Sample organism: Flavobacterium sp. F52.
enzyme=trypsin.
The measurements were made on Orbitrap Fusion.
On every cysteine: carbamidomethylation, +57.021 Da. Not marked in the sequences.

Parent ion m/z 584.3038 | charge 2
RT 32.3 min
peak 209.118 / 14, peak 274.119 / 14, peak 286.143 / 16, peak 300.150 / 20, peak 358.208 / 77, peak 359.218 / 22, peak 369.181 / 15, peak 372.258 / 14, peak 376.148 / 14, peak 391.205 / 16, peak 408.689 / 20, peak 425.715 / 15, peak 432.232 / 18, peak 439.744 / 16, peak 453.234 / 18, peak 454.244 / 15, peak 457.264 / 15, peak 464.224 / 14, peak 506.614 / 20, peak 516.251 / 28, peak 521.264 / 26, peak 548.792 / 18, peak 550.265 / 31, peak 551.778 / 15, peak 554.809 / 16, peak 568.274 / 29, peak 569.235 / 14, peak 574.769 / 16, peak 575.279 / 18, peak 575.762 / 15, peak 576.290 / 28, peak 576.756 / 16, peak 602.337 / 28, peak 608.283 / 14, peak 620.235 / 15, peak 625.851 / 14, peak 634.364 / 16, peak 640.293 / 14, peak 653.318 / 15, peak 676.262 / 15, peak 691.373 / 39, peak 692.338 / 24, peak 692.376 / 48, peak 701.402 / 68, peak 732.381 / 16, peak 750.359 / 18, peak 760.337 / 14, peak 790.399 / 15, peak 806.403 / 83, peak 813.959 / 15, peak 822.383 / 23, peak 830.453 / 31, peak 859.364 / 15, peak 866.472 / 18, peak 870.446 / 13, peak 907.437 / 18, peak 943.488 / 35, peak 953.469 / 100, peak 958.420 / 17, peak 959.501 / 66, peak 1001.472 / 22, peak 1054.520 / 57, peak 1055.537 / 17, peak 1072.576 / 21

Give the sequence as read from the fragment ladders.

The precursor has m/z 584.3038 and charge 2+, which gives a neutral mass of 1166.593 Da.

In the y series, reading runs from the C-terminus and begins at water plus a proton (19.018):
y(n) 358.208: +339.190 = a gap of unknown composition
y(n) 521.264: +163.056 = Y
y(n) 634.364: +113.100 = L/I
y(n) 691.373: +57.009 = G
y(n) 806.403: +115.030 = D
y(n) 953.469: +147.066 = F
y(n) 1054.520: +101.051 = T
Subtract the last y ion from the whole peptide (MH+): 113.08 = L/I

The steps fix LTFDGLY<gap 339.190>, where a mass stands for residues that they leave open. Each L may be isoleucine.

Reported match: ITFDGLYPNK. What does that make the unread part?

- PNK: calculated 339.191, observed 339.190
The whole peptide comes to 1166.597 Da, against 1166.593 measured.

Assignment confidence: 99%
Assigned peaks:
* 358.208 = y3
* 516.251 = b5-18
* 521.264 = y4
* 634.364 = y5
* 691.373 = y6
* 806.403 = y7
* 953.469 = y8
* 1054.520 = y9